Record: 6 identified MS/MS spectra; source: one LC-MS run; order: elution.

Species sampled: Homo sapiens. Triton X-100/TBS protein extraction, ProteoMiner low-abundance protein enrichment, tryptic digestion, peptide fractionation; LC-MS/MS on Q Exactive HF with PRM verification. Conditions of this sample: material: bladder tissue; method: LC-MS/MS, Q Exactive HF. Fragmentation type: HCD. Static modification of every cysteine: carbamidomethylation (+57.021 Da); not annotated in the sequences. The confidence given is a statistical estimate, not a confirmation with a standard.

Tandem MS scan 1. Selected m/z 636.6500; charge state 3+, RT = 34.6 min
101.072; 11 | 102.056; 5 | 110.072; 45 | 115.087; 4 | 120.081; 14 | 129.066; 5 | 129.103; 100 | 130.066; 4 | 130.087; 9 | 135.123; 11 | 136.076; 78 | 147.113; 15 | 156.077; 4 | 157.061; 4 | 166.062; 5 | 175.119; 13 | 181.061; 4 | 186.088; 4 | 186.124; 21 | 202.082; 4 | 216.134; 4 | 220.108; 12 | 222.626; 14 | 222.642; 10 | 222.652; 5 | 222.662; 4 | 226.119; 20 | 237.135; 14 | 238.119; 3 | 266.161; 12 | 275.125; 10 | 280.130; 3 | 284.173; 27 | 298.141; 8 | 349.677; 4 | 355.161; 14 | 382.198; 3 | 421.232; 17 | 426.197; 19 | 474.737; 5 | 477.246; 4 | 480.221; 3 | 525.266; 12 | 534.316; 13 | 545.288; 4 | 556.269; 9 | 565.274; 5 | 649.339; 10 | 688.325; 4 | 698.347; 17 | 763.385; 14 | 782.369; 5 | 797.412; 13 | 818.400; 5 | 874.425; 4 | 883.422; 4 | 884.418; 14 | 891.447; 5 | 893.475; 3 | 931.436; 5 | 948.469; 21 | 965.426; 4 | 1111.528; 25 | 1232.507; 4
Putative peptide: SGKPQEAVYGQNDIHHK
Estimated probability: 99%
Modifications: none
Formula: C82H126N26O27
Calculated monoisotopic mass: 1906.9286 Da
Backbone bonds with an ion: 11 of 16
Source protein: Ras GTPase-activating protein-binding protein 2 (G3BP2, Q9UN86)
Ion assignments:
  147.113 y1
  284.173 y2
  421.232 y3
  534.316 y4
  649.339 y5
  763.385 y6
  382.198 y6 2+
  891.447 y7
  948.469 y8
  474.737 y8 2+
  1111.528 y9
  556.269 y9 2+
  818.400 y14 2+
  698.347 b7
  349.677 b7 2+
  797.412 b8
  129.103 y1-H2O
  130.087 y1-NH3
  266.161 y2-H2O
  874.425 y7-NH3
  931.436 y8-NH3
  186.088 int. GQ
  186.124 int. GK
  226.119 int. PQ
  275.125 int. HH
  355.161 int. PQE
  426.197 int. PQEA
  480.221 int. NDIH
  525.266 int. PQEAV
  101.072 imm(Q)
  102.056 imm(E)
  110.072 imm(H)
  136.076 imm(Y)

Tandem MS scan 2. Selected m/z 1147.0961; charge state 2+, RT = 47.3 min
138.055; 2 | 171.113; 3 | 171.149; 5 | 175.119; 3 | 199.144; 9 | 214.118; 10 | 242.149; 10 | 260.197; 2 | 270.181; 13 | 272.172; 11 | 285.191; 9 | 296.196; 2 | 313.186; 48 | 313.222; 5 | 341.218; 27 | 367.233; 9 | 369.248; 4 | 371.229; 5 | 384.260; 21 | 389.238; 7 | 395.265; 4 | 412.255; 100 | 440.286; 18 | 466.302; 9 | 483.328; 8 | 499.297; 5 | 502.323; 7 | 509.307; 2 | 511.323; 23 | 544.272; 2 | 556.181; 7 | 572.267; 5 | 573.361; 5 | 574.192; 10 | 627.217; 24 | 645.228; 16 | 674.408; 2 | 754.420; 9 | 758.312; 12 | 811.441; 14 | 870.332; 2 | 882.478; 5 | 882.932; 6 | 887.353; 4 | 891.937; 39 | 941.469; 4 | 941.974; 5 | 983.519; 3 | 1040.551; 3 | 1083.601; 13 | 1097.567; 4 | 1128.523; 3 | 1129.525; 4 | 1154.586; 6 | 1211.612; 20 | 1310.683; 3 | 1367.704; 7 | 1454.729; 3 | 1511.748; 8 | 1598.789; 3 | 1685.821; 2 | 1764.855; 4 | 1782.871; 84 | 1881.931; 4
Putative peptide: VVAAAVPSSGSGVGGGGTAGPGTGGLPR
Estimated probability: 99%
Modifications: none
Formula: C96H161N31O34
Calculated monoisotopic mass: 2292.1822 Da
Backbone bonds with an ion: 21 of 27
Source protein: Mitochondrial import receptor subunit TOM70 (TOMM70, O94826)
Ion assignments:
  175.119 y1
  272.172 y2
  499.297 y5
  754.420 y8
  811.441 y9
  882.478 y10
  1040.551 y12
  1097.567 y13
  1154.586 y14
  1211.612 y15
  1367.704 y17
  1454.729 y18
  1511.748 y19
  1598.789 y20
  1685.821 y21
  1782.871 y22
  891.937 y22 2+
  1881.931 y23
  941.469 y23 2+
  199.144 b2
  270.181 b3
  341.218 b4
  412.255 b5
  511.323 b6
  983.519 b12
  1764.855 y22-H2O
  882.932 y22-H2O 2+
  171.149 a2
  313.222 a4
  384.260 a5
  483.328 a6
  171.113 int. VA
  214.118 int. AAA
  242.149 int. VAA
  313.186 int. VAAA
  941.974 y23 2+ iso1

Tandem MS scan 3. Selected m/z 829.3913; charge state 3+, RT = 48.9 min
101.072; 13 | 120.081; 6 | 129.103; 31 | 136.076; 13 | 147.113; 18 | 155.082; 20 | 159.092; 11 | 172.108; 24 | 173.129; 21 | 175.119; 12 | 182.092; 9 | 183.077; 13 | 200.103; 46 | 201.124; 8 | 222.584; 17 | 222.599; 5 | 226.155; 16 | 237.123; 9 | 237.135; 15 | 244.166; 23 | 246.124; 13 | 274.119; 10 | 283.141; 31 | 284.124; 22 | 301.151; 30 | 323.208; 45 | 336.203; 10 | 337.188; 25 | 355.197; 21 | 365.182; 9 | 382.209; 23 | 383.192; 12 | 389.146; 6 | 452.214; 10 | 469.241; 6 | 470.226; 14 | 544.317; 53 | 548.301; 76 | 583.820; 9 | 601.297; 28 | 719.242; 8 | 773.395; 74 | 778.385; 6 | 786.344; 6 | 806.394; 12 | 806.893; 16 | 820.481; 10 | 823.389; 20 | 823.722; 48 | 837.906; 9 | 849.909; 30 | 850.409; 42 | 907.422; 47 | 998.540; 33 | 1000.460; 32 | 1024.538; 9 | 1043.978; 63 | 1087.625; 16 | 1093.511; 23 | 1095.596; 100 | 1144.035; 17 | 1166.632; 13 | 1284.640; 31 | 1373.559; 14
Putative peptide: QATVSWDSGGSDEAPPKPSRPGYP
Estimated probability: 90%
Modifications: none
Formula: C108H160N30O38
Calculated monoisotopic mass: 2485.1510 Da
Backbone bonds with an ion: 11 of 23
Source protein: Focal adhesion kinase 1 (PTK2, Q05397)
Ion assignments:
  773.395 y7
  998.540 y9
  1095.596 y10
  548.301 y10 2+
  1166.632 y11
  583.820 y11 2+
  806.394 y16 2+
  849.909 y17 2+
  907.422 y18 2+
  1000.460 y19 2+
  1043.978 y20 2+
  1093.511 y21 2+
  1144.035 y22 2+
  200.103 b2
  301.151 b3
  182.092 b2-H2O
  183.077 b2-NH3
  283.141 b3-H2O
  284.124 b3-NH3
  382.209 b4-H2O
  383.192 b4-NH3
  469.241 b5-H2O
  470.226 b5-NH3
  1373.559 b14-H2O
  101.072 a1
  172.108 a2
  823.389 precursor-H2O 3+
  823.722 precursor-NH3 3+
  155.082 int. PG
  173.129 int. TV-CO
  201.124 int. TV
  226.155 int. PK
  246.124 int. SW-CO
  274.119 int. SW
  323.208 int. PPK
  389.146 int. SWD
  136.076 imm(Y)
  159.092 imm(W)
  806.893 y16 2+ iso1
  850.409 y17 2+ iso1

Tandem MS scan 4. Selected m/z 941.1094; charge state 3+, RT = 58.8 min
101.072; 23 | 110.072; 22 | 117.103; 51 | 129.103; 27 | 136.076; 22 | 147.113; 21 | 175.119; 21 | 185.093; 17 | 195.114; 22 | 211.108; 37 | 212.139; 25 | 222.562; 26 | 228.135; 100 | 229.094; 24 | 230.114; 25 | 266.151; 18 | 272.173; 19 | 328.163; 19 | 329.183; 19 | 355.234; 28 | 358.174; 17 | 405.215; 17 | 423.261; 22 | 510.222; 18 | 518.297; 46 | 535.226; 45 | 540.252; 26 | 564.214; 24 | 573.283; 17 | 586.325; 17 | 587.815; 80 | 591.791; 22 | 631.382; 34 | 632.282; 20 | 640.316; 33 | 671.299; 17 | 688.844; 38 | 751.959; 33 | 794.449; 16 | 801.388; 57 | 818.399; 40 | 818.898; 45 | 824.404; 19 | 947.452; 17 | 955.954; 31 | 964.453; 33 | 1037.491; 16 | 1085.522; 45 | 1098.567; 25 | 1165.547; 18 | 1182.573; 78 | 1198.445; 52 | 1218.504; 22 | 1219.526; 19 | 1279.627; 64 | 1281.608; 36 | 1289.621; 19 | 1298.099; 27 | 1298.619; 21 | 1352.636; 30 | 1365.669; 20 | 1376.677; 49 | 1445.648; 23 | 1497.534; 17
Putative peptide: VQTQQYYPHGENPPPPGFIMHGNVN
Estimated probability: 90%
Modifications: none
Formula: C127H181N35O37S
Calculated monoisotopic mass: 2820.3078 Da
Backbone bonds with an ion: 10 of 24
Source protein: Protein transport protein Sec31A (SEC31A, O94979)
Ion assignments:
  540.252 y5
  671.299 y6
  1085.522 y10
  1182.573 y11
  591.791 y11 2+
  1279.627 y12
  640.316 y12 2+
  1376.677 y13
  688.844 y13 2+
  955.954 y18 2+
  1037.491 y19 2+
  228.135 b2
  329.183 b3
  1445.648 b12
  328.163 y3-H2O
  1165.547 y11-NH3
  801.388 y15-H2O 2+
  1352.636 y24-H2O 2+
  211.108 b2-NH3
  195.114 int. PP
  230.114 int. QT
  358.174 int. QTQ
  535.226 int. PHGEN
  632.282 int. PHGENP
  101.072 imm(Q)
  110.072 imm(H)
  136.076 imm(Y)

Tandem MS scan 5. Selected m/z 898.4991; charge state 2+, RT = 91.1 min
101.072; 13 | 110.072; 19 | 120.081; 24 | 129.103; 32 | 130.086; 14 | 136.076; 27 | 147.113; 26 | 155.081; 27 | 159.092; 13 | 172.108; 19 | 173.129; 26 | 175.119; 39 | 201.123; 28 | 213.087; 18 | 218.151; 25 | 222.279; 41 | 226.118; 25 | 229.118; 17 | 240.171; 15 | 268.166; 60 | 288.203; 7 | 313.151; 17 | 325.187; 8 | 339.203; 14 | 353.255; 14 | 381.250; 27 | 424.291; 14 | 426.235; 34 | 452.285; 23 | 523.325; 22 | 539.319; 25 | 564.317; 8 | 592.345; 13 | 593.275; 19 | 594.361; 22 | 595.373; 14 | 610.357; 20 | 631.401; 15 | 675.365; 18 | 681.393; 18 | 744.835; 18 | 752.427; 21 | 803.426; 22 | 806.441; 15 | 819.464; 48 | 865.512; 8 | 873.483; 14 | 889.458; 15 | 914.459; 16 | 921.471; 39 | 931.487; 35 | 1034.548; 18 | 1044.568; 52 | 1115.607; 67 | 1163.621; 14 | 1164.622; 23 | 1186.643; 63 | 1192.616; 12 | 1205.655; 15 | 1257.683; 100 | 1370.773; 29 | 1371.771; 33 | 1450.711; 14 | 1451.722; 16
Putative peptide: ASPGLLAAALQQSQELAK
Estimated probability: 99%
Modifications: none
Formula: C78H134N22O26
Calculated monoisotopic mass: 1794.9840 Da
Backbone bonds with an ion: 12 of 17
Source protein: Tetratricopeptide repeat protein 31 (TTC31, Q49AM3)
Ion assignments:
  147.113 y1
  218.151 y2
  675.365 y6
  803.426 y7
  931.487 y8
  1044.568 y9
  1115.607 y10
  1186.643 y11
  1257.683 y12
  1370.773 y13
  819.464 y16 2+
  313.151 b4
  426.235 b5
  539.319 b6
  610.357 b7
  681.393 b8
  752.427 b9
  865.512 b10
  129.103 y1-H2O
  130.086 y1-NH3
  201.123 y2-NH3
  914.459 y8-NH3
  592.345 b7-H2O
  155.081 int. PG
  268.166 int. PGL
  381.250 int. PGLL
  452.285 int. PGLLA
  523.325 int. PGLLAA
  101.072 imm(Q)
  1371.771 y13 iso1

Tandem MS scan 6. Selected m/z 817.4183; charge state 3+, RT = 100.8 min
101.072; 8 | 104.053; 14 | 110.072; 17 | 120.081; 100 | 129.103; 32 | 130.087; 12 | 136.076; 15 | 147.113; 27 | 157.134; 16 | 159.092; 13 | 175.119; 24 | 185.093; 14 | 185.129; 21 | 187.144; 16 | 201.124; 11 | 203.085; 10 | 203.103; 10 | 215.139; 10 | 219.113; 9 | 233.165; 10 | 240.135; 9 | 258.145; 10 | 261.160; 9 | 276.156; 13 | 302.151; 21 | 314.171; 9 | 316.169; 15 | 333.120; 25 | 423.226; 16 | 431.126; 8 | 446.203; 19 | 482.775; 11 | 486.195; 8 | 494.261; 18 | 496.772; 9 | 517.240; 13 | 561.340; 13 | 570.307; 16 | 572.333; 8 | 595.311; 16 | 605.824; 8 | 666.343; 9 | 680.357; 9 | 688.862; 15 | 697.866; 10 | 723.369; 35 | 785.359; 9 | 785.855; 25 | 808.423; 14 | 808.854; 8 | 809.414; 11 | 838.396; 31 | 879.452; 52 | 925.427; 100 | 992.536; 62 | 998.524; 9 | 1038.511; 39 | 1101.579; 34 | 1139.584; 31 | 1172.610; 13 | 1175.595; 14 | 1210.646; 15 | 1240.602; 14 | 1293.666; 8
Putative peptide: MALVQHGAAIFATTLSDGATAFEK
Estimated probability: 99%
Modifications: none
Formula: C109H172N28O34S
Calculated monoisotopic mass: 2449.2311 Da
Backbone bonds with an ion: 17 of 23
Source protein: RelA-associated inhibitor (PPP1R13L, Q8WUF5)
Ion assignments:
  147.113 y1
  276.156 y2
  423.226 y3
  494.261 y4
  595.311 y5
  666.343 y6
  723.369 y7
  838.396 y8
  925.427 y9
  1038.511 y10
  1240.602 y12
  203.085 b2
  316.169 b3
  680.357 b6
  879.452 b9
  992.536 b10
  496.772 b10 2+
  570.307 b11 2+
  1210.646 b12
  605.824 b12 2+
  129.103 y1-H2O
  130.087 y1-NH3
  258.145 y2-H2O
  697.866 b14-H2O 2+
  157.134 int. AL-CO
  185.093 int. TT-H2O
  185.129 int. AL
  187.144 int. TL-CO
  201.124 int. LS
  203.103 int. TT
  215.139 int. TL
  219.113 int. FA
  233.165 int. IF-CO
  261.160 int. IF
  101.072 imm(Q)
  104.053 imm(M)
  110.072 imm(H)
  120.081 imm(F)